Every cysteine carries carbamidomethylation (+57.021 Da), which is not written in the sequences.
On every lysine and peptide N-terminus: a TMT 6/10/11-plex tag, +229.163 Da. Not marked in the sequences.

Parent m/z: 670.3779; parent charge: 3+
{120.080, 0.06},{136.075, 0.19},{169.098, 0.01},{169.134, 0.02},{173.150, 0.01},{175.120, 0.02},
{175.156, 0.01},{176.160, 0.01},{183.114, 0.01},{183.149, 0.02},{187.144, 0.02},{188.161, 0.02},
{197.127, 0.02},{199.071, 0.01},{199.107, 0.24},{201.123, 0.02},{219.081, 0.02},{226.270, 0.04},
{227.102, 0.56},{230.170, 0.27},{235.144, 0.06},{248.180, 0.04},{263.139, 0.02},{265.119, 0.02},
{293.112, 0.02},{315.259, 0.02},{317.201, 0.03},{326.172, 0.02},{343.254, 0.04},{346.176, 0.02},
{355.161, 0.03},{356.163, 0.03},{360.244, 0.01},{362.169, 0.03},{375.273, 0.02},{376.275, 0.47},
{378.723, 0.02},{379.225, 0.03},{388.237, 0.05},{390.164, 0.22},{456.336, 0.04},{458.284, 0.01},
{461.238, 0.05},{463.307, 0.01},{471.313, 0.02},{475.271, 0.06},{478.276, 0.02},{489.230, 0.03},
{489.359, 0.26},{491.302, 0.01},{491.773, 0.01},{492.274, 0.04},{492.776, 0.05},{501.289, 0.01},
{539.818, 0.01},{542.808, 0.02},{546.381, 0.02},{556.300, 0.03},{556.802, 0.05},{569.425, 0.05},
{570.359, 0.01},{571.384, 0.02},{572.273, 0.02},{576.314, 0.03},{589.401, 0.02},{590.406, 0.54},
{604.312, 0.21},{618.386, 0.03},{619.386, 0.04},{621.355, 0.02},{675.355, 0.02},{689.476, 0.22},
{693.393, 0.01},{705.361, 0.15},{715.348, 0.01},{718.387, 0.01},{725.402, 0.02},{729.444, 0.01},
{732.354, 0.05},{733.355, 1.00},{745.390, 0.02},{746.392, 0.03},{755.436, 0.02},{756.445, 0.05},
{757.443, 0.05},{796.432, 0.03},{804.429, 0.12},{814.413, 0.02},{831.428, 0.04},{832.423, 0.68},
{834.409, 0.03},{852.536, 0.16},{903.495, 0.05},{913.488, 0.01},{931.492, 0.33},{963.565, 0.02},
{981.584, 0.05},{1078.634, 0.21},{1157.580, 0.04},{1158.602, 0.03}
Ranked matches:
- SASEEVVPEYVTLK, high, 99%
Modifications: only the fixed ones; Calculated monoisotopic mass: 2008.1134 Da; Precursor mass error: -0.8 ppm; Explained intensity: 81%; Backbone bonds with an ion: 13 of 13; Protein match: Protein disulfide-isomerase TMX3 (TMX3, Q96JJ7); Position in protein: 182-195; Observed mass: 2008.112 Da; Termini: one end was not made by the enzyme
Interpreted peaks:
* 136.075 = imm. Y
* 169.134 = internal VP-CO
* 183.114 = internal VT-H2O
* 197.127 = internal VP
* 199.107 = internal PE-CO
* 201.123 = internal VT
* 227.102 = internal PE
* 230.170 = whole tag
* 235.144 = internal YV-CO
* 263.139 = internal YV
* 265.119 = internal EY-CO
* 293.112 = internal EY
* 317.201 = b1
* 326.172 = internal VPE
* 360.244 = a2
* 376.275 = y1
* 388.237 = b2
* 390.164 = internal PEY
* 475.271 = b3
* 489.230 = internal VPEY
* 489.359 = y2
* 539.818 = y7(2+)
* 576.314 = a4
* 590.406 = y3
* 604.312 = b4
* 689.476 = y4
* 705.361 = a5
* 715.348 = b5-H2O
* 733.355 = b5
* 804.429 = a6
* 814.413 = b6-H2O
* 832.423 = b6
* 852.536 = y5
* 903.495 = a7
* 913.488 = b7-H2O
* 931.492 = b7
* 963.565 = y6-H2O
* 981.584 = y6
* 1078.634 = y7
* 1157.580 = b9

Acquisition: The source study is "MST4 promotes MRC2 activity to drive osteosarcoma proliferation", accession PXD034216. Origin (species): Homo sapiens. The proteins underwent trypsin digestion. Instrument: Orbitrap Fusion; fragmentation: HCD.